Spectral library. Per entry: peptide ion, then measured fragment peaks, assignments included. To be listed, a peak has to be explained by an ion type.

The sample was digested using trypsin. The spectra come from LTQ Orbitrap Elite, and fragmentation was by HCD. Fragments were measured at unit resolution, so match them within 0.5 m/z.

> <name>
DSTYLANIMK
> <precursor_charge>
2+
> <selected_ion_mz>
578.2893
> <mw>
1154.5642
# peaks
(129.08, 117) = y1-18;
(130.04, 183) = y1-17;
(136.09, 323) = Y immonium;
(147.13, 170) = y1;
(175.08, 259) = a2;
(185.18, 223) = b2-18;
(203.13, 148) = b2;
(278.19, 199) = y2;
(286.14, 546) = b3-18;
(304.14, 93) = b3;
(391.28, 93) = y3;
(426.87, 125) = y7^2;
(449.20, 127) = b4-18;
(467.26, 67) = b4;
(468.40, 304) = y8-18^2;
(505.36, 182) = y4;
(689.46, 1000) = y6;
(690.42, 342) = y6 M+1;
(852.53, 740) = y7;
(853.51, 259) = y7 M+1;
(953.58, 240) = y8;
(954.52, 124) = y8 M+1
Estimated confidence: high